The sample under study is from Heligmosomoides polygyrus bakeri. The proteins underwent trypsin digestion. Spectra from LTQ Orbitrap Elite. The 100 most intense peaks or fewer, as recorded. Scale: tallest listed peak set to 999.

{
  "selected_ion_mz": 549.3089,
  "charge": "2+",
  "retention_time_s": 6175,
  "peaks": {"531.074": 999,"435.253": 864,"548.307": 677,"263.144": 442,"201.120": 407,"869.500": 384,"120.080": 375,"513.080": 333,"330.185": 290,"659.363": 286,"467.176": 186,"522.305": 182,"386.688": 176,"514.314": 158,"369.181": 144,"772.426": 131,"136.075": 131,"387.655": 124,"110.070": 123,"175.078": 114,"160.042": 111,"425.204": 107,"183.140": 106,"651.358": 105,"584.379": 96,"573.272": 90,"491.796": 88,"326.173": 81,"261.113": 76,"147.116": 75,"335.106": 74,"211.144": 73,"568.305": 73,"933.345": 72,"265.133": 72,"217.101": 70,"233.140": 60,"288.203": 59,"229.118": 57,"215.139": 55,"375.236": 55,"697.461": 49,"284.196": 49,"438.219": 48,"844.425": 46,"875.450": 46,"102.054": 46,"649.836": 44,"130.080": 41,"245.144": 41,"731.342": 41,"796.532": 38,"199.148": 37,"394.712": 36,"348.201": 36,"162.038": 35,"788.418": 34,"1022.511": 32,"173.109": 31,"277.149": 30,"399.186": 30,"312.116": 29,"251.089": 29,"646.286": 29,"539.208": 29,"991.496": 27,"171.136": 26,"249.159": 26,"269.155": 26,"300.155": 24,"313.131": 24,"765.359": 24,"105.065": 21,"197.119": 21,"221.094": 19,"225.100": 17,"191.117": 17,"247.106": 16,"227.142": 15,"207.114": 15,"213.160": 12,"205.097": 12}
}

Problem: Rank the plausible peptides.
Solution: DLPLHFSIR (prob. 0.99)

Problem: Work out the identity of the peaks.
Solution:
288.203  y_2
375.236  y_3
522.305  y_4
659.363  y_5
330.185  y_5 2+
869.500  y_7
435.253  y_7 2+
491.796  y_8 2+
229.118  b_2
326.173  b_3
348.201  int(PLH)
110.070  imm H
120.080  imm F

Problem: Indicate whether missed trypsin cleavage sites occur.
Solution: It has none.

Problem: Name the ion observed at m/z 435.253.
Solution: You are looking at y_7 2+ at m/z 435.253, which corresponds to the last 7 residues (PLHFSIR), charge 2+.

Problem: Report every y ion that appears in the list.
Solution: y2, y3, y4, y5, y7 and y8.